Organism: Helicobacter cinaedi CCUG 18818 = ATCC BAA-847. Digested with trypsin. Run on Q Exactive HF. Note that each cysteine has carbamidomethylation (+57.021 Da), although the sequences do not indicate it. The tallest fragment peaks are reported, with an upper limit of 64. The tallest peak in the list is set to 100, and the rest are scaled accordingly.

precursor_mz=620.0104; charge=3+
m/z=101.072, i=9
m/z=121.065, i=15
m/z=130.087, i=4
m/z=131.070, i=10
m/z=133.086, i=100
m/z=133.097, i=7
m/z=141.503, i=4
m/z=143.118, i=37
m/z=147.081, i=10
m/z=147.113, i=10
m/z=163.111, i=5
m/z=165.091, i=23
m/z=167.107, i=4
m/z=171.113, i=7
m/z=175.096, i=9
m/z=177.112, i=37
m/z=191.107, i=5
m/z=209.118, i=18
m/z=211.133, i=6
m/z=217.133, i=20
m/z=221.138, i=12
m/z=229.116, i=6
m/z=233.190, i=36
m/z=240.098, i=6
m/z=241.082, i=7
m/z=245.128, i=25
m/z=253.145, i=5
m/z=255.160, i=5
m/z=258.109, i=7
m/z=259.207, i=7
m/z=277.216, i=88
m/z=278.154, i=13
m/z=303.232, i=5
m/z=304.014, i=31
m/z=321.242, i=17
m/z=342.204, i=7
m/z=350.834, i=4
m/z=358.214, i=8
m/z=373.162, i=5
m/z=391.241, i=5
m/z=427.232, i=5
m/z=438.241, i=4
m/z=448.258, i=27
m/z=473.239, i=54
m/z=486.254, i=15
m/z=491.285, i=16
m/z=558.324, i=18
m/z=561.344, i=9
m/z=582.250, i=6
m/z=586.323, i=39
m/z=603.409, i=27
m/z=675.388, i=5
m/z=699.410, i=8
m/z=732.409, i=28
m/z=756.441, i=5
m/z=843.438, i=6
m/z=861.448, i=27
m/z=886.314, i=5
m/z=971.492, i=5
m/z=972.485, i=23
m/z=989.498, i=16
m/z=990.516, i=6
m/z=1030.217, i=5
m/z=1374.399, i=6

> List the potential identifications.
GLPFLDLIQEGNIGLMK
Confidence: high

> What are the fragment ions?
101.072 -> immonium Q, 130.087 -> y1-NH3, 143.118 -> a2, 147.113 -> y1, 171.113 -> b2, 278.154 -> y2, 342.204 -> internal LDL, 358.214 -> internal LPF, 391.241 -> y3, 448.258 -> y4, 473.239 -> internal PFLD, 486.254 -> y9-H2O^2+, 561.344 -> y5, 586.323 -> internal PFLDL, 675.388 -> y6, 699.410 -> internal PFLDLI, 732.409 -> y7, 756.441 -> b7, 843.438 -> y8-H2O, 861.448 -> y8, 971.492 -> y9-H2O, 972.485 -> y9-NH3, 989.498 -> y9

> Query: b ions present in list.
b2 and b7.

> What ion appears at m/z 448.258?
The peak at m/z 448.258 is y4: the last 4 residues (GLMK), charge 1+.

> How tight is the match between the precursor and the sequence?
Theoretical m/z = 620.0096, thus error = +1.3 ppm.

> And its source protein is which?
RNA polymerase sigma factor SigA (rpoD, A0AAI8MLS5), residues 407 to 423.